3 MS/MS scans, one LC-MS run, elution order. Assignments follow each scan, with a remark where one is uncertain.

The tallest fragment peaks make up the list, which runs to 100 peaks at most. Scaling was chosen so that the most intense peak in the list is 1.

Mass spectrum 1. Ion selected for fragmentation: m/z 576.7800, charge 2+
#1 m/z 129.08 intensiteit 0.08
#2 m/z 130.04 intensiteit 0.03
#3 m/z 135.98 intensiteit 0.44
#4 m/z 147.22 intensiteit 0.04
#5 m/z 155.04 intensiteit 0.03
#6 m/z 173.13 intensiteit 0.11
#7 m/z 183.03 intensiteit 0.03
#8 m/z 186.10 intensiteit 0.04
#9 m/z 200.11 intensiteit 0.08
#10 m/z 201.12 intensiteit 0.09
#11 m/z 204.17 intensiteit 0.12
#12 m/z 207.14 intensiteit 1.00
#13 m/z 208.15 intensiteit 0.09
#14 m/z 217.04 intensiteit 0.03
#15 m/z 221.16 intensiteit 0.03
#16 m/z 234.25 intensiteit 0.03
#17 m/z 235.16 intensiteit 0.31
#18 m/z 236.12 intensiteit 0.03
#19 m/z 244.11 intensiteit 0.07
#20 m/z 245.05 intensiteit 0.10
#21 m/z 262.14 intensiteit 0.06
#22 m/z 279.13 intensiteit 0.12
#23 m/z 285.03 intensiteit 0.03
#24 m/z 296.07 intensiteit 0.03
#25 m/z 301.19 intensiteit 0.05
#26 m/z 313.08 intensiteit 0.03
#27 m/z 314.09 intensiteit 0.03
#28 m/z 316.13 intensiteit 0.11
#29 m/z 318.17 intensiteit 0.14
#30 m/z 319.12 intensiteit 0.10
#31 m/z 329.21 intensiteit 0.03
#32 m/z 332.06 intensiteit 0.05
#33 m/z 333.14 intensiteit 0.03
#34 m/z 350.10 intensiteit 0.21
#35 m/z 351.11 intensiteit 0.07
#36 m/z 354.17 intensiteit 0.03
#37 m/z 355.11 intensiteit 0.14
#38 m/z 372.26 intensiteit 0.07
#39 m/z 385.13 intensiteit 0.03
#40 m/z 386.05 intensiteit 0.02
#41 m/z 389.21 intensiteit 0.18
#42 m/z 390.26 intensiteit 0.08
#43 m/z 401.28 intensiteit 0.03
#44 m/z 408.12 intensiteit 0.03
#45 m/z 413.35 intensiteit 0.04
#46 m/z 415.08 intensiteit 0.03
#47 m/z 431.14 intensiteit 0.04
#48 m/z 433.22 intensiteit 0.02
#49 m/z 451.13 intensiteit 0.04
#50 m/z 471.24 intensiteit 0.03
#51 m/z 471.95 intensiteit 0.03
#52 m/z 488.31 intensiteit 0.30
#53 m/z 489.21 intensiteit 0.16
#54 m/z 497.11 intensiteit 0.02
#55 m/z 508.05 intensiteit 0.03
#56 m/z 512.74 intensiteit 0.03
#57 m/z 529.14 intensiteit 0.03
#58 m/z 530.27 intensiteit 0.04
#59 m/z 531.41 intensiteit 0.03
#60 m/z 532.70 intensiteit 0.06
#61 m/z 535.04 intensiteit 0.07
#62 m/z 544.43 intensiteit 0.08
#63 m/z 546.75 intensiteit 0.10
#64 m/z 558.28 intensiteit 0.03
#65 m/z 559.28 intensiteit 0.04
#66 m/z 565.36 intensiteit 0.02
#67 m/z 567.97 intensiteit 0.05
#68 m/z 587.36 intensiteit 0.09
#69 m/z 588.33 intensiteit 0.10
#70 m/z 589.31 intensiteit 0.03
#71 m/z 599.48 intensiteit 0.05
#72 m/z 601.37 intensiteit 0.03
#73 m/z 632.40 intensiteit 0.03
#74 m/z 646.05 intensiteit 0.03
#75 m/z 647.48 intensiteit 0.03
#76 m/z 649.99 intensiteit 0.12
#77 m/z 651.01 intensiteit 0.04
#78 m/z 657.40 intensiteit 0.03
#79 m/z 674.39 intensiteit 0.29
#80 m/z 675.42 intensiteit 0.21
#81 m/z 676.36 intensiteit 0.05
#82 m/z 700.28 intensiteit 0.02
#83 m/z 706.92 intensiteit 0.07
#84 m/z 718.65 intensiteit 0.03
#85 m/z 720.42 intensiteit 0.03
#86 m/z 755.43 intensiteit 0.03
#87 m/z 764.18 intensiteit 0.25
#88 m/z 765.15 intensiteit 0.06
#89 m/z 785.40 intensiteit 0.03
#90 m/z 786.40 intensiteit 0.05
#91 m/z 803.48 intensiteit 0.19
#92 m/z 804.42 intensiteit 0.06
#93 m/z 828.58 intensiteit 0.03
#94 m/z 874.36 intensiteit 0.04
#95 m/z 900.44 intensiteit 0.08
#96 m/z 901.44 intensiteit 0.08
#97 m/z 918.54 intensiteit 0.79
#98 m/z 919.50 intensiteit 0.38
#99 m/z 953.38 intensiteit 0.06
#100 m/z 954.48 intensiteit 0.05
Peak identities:
- 147.22: y1 +K
- 204.17: y2 +G
- 390.26: y4 +AN[+0.9840]
- 588.33: y6 +VV
- 675.42: y7 +S
- 803.48: y8 +Q
- 918.54: y9 +D
- 235.16: b2 +AY
- 350.10: b3 +D
- 129.08: y1-H2O
- 301.19: y3-H2O
- 372.26: y4-H2O
- 657.40: y7-H2O
- 786.40: y8-NH3
- 900.44: y9-H2O
- 217.04: b2-H2O
- 332.06: b3-H2O
- 207.14: a2
- 135.98: imm Y
- 351.11: b3 isotope
- 589.31: y6 isotope
- 676.36: y7 isotope
- 804.42: y8 isotope
- 919.50: y9 isotope
Proposed peptide: AYDQSVVAN[+0.9840]GK
Assignment confidence: toss-up
Also possible: AYDQ[+0.9840]SVVANGK (long shot)
Positional isomers that this scan does not fully resolve.

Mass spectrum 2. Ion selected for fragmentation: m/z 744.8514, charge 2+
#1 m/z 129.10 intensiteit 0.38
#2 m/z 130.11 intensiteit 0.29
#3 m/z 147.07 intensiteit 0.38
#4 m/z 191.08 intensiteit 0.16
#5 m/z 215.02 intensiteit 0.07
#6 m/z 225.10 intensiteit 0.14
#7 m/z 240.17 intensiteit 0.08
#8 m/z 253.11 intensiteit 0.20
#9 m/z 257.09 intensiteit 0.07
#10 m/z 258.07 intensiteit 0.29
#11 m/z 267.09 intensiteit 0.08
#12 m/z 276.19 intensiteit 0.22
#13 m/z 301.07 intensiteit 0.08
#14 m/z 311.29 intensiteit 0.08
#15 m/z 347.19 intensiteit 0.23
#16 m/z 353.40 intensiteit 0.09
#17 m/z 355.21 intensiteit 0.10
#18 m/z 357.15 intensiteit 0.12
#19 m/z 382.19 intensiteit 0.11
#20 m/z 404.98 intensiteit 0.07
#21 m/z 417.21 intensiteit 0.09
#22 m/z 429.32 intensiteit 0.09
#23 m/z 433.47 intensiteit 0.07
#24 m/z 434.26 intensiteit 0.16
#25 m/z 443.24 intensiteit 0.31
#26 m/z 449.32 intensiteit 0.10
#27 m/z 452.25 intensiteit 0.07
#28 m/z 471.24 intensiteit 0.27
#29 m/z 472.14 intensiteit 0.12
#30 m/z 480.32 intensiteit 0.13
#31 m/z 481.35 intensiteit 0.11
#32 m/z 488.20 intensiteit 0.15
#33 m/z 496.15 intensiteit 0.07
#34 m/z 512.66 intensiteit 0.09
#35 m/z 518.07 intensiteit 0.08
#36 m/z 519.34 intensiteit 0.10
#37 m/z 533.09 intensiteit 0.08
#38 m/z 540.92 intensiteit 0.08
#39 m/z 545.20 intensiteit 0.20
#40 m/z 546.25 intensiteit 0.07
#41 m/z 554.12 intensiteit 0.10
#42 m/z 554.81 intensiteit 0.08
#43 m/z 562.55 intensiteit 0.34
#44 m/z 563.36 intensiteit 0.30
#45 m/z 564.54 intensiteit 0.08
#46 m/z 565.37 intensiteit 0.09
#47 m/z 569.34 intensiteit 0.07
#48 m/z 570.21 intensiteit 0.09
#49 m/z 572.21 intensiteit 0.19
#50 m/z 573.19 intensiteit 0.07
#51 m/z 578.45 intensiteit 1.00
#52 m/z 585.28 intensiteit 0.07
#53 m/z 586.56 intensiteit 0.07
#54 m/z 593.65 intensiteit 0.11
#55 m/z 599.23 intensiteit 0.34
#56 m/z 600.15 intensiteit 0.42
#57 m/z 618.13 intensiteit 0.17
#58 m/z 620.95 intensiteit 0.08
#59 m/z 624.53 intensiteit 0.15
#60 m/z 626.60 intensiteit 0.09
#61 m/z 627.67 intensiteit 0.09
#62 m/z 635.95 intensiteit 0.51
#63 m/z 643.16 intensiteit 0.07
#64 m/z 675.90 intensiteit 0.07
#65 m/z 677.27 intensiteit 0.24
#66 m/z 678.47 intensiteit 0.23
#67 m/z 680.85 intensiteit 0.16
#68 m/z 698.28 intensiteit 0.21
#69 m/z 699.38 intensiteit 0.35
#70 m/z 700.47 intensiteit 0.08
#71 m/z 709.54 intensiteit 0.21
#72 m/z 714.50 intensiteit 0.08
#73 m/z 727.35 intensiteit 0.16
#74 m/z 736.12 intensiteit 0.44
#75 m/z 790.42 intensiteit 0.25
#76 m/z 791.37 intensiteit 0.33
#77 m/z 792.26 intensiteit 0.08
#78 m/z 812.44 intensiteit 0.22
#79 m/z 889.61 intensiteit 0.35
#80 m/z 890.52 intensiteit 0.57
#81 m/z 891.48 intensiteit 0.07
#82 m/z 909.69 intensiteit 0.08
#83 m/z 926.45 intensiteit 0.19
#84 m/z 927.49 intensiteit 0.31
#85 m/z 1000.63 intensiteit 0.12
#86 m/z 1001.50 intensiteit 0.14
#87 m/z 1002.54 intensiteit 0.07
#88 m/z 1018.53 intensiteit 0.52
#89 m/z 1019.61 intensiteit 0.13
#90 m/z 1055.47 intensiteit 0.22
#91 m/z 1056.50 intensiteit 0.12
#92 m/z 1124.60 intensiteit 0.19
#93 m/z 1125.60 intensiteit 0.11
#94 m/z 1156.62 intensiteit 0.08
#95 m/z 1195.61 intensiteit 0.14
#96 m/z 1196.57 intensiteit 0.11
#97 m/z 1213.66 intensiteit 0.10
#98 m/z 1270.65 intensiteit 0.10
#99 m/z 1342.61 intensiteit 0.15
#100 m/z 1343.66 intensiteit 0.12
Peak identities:
- 147.07: y1 +K
- 276.19: y2 +E
- 347.19: y3 +A
- 434.26: y4 +S
- 791.37: y7 +LDQ[+0.9840]
- 890.52: y8 +V
- 1018.53: y9 +Q
- 578.45: y10^2+ +H
- 1270.65: y11 +D
- 635.95: y11^2+
- 709.54: y12^2+ +F
- 471.24: b4
- 599.23: b5 +Q
- 698.28: b6 +V
- 926.45: b8 +LD
- 1055.47: b9 +Q[+0.9840]
- 1213.66: b11 +SA
- 1342.61: b12 +E
- 129.10: y1-H2O
- 417.21: y4-NH3
- 1001.50: y9-NH3
- 569.34: y10-H2O^2+
- 1124.60: b10-H2O
- 1195.61: b11-H2O
- 191.08: a2
- 443.24: a4
- 736.12: p-H2O^2+
- 792.26: y7 isotope
- 891.48: y8 isotope
- 1002.54: y9-NH3 isotope
- 1019.61: y9 isotope
- 1056.50: b9 isotope
- 1125.60: b10-H2O isotope
- 1343.66: b12 isotope
Proposed peptide: AFDHQVLDQ[+0.9840]SAEK
Assignment confidence: toss-up
Also possible: AFDHQ[+0.9840]VLDQSAEK (toss-up)
Positional isomers that this scan does not fully resolve.

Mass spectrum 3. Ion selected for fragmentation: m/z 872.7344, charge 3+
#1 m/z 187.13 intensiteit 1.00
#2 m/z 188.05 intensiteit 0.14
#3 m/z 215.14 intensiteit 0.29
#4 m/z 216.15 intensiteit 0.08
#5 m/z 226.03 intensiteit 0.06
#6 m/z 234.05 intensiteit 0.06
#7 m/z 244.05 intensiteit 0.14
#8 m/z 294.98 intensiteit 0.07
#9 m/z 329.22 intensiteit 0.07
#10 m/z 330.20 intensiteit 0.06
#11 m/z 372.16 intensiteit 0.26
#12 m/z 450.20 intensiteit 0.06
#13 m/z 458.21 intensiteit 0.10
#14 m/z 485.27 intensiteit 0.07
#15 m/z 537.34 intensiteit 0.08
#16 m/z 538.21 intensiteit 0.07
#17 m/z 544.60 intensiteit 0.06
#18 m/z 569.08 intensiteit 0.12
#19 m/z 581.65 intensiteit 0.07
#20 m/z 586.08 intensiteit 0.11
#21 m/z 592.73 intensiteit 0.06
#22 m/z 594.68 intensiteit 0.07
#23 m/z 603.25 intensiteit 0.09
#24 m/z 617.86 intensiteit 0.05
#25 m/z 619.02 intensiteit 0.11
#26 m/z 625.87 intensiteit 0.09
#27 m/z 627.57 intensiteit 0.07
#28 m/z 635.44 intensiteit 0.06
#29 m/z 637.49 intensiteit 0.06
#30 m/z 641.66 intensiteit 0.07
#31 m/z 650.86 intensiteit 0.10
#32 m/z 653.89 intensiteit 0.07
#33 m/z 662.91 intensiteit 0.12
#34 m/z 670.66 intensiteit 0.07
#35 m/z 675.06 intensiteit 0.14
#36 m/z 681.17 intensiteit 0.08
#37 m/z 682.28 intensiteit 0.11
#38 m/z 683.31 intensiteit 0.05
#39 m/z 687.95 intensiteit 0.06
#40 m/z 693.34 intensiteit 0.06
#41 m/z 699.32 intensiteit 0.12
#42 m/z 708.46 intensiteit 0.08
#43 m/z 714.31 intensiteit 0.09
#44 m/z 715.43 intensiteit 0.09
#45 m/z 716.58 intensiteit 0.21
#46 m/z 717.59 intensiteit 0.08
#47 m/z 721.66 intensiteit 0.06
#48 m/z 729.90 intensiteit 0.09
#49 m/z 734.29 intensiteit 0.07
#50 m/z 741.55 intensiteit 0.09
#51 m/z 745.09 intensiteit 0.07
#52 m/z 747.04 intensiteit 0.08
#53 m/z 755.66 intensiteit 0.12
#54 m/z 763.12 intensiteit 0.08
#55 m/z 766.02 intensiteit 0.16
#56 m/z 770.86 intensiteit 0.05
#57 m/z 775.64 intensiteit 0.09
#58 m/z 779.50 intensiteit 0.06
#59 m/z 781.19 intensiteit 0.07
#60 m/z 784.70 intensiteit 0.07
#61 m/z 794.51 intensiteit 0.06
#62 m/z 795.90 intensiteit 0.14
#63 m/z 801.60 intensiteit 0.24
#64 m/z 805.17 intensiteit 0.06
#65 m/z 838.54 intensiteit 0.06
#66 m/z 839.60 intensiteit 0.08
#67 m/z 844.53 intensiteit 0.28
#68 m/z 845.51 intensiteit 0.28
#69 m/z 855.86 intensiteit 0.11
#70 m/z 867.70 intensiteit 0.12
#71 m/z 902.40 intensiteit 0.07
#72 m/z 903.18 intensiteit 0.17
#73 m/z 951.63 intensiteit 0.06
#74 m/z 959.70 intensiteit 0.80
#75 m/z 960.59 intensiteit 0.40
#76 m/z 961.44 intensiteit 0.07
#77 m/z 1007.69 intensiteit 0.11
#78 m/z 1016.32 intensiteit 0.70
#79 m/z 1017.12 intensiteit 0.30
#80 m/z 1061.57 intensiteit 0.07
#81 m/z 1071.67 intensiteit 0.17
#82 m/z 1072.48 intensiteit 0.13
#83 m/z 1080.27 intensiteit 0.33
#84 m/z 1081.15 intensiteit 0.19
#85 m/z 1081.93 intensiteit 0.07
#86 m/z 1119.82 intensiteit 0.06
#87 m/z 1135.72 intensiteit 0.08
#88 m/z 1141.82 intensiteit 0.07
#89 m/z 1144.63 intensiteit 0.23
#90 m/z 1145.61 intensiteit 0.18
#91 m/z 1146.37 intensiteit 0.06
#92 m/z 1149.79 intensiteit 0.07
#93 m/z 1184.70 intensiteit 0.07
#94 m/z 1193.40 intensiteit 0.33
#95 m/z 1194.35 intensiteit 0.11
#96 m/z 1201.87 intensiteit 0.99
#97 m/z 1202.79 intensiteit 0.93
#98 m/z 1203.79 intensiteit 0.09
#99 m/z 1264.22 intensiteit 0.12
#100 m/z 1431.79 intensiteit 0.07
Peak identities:
- 234.05: y2 +SK
- 450.20: y4 +SE
- 537.34: y5 +S
- 844.53: y8 +SGY
- 1431.79: y13
- 716.58: y13^2+
- 766.02: y14^2+ +V
- 902.40: y17^2+ +DSA
- 959.70: y18^2+ +N
- 1016.32: y19^2+ +L
- 1080.27: y20^2+ +Q
- 1144.63: y21^2+ +E
- 1201.87: y22^2+ +N
- 215.14: b2 +TI
- 329.22: b3 +N
- 458.21: b4 +E
- 699.32: b6 +QL
- 650.86: b12^2+
- 715.43: b13^2+ +E
- 779.50: b14^2+ +K
- 1135.72: y21-H2O^2+
- 187.13: a2
- 682.28: y6-H2O or b6-NH3
- 801.60: y15^2+ or y22^3+
Proposed peptide: TINEQLNDSAVN[+0.9840]EKTNSGYSSESK
Assignment confidence: toss-up
Also possible: TINEQLNDSAVNEKTN[+0.9840]SGYSSESK (long shot)
Positional isomers that this scan does not fully resolve.

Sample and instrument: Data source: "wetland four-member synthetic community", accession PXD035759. Conditions of this sample: organism: Ruminiclostridium cellulolyticum + Desulfovibrio vulgaris + Methanospirillum hungatei + Methanosaeta concilii; strain: H10 + Hildenborough + JF-1 + GP6; material: cells (quad-culture cell pellet); medium: modified VM medium with 10 g/L cellulose. Peptides were produced with trypsin as the protease. Fragmentation was carried out by HCD, with LTQ Orbitrap Elite as the instrument. Low-resolution MS/MS; allow 0.5 m/z on fragment masses.